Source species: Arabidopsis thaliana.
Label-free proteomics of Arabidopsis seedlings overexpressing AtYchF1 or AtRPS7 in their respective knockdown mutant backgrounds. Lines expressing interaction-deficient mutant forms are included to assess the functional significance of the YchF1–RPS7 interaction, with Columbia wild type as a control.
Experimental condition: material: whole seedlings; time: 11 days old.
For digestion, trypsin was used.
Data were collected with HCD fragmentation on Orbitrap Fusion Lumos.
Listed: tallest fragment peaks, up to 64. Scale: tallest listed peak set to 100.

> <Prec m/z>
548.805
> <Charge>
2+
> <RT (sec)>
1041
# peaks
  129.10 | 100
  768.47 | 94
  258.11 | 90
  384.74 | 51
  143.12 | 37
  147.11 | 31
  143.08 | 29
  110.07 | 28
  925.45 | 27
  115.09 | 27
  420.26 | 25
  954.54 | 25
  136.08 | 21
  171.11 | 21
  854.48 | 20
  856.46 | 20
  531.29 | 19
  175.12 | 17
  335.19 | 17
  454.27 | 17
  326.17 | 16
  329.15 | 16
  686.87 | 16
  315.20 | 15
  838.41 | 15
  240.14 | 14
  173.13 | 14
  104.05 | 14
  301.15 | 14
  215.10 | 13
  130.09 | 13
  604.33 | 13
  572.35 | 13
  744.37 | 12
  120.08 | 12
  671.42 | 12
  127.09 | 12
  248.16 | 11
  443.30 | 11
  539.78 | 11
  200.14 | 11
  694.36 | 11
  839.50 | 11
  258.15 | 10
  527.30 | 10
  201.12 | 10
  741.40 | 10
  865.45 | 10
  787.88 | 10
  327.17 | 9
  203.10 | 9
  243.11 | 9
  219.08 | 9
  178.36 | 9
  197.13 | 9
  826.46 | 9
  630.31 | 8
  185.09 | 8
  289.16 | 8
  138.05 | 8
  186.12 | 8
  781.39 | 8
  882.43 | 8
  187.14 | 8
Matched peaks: 147.11 is y1 +K; 315.20 is y3 +PA; 443.30 is y4 +K; 572.35 is y5 +E; 671.42 is y6 +V; 768.47 is y7 +P; 384.74 is y7(2+); 839.50 is y8 +A; 420.26 is y8(2+); 954.54 is y9 +D; 143.08 is b1 +(+43.01)-V; 258.11 is b2 +D; 329.15 is b3 +A; 129.10 is y1-H2O; 130.09 is y1-NH3; 200.14 is y2-H2O; 201.12 is y2-NH3; 115.09 is a1; 301.15 is a3; 197.13 is internal PV; 240.14 is internal EK-H2O; 258.15 is internal EK; 326.17 is internal PVE; 454.27 is internal PVEK
Candidate: (+43.01)-VDAPVEKPAK - 0.85
Backbone bonds with an ion: 8 of 9; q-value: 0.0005; Neutral mass: 1095.595 Da